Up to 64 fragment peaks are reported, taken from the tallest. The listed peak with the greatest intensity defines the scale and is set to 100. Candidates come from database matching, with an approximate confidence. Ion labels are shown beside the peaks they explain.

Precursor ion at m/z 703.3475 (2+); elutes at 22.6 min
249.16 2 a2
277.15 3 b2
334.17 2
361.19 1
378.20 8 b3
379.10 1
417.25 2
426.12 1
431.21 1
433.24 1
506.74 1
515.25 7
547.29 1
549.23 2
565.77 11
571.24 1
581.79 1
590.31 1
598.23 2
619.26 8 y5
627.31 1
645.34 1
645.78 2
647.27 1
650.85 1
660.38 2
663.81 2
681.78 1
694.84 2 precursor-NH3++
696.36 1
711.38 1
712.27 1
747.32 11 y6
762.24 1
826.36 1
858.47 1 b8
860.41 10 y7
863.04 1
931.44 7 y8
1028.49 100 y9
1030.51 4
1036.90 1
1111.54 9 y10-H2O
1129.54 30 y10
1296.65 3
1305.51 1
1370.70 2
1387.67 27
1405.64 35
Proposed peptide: YLTPALQAEEDR
Confidence: confident
Mods: none; Elemental formula: C61H96N16O22; Mass error: -5.7 ppm; Explained intensity: 60%; Backbone bonds with an ion: 7 of 11; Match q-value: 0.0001; Protein match: NADH dehydrogenase [ubiquinone] 1 alpha subcomplex subunit 13 (PDIGIT_LOCUS12244, A0A9W4UQ62); Protein's organism: Periconia digitata; Cleavage: one end was not made by the enzyme

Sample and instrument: Species of origin: Periconia digitata. Experimental condition: strain: Y3 (CNCM I-4278); material: mycelium. The digest was prepared with trypsin. Measurements were performed with timsTOF Pro as the instrument.